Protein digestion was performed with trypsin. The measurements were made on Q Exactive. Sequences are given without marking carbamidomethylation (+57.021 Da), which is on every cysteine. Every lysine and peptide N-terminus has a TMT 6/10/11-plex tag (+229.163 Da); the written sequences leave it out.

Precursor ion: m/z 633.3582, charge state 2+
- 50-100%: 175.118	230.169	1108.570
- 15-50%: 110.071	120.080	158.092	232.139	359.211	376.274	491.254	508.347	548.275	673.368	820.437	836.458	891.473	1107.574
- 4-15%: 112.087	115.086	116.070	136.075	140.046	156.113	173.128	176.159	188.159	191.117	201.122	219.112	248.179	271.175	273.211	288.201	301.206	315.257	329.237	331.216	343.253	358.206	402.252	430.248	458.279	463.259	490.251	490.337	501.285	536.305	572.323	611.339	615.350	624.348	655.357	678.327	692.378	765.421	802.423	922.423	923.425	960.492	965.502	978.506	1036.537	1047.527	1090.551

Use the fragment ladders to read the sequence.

The neutral mass of the precursor (m/z 633.3582, 2+) is 1264.702 Da.

y series, read from the C-terminus, starting from water plus a proton (19.018):
y1 175.118: +156.100 = R
y2 288.201: +113.083 = L/I
y 765.421: +477.220 = a stretch of undetermined residues
y 836.458: +71.037 = A
y 965.502: +129.044 = E
Between the last y ion and the whole peptide (MH+): 300.21 = A with the terminal +229.16

b series, N-terminal residue first, counted from a proton (1.007):
b1 301.206: +300.199 = A with the terminal +229.16
b2 430.248: +129.042 = E
b3 501.285: +71.037 = A
b4 572.323: +71.038 = A
b5 673.368: +101.045 = T
b6 820.437: +147.069 = F
b7 891.473: +71.036 = A
b8 978.506: +87.033 = S
Step from the last b ion to MH+ less water: 269.19 = a mass that would fit L/I + R

The peptide that matches is AEAATFASLR, with a calculated mass of 1264.698 Da. Caveat: nothing in these steps tells L from I.

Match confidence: 0.99
Fragment ions:
| m/z | ion |
|---|---|
| 112.087 | immonium R-NH3 |
| 120.080 | immonium F |
| 158.092 | y1-NH3 |
| 175.118 | y1 |
| 230.169 | tag ion |
| 271.175 | y2-NH3 |
| 273.211 | a1 |
| 288.201 | y2 |
| 301.206 | b1 |
| 358.206 | y3-NH3 |
| 402.252 | a2 |
| 430.248 | b2 |
| 501.285 | b3 |
| 572.323 | b4 |
| 624.348 | p-H2O++ |
| 655.357 | b5-H2O |
| 673.368 | b5 |
| 765.421 | y7 |
| 802.423 | b6-H2O |
| 820.437 | b6 |
| 836.458 | y8 |
| 891.473 | b7 |
| 960.492 | b8-H2O |
| 965.502 | y9 |
| 978.506 | b8 |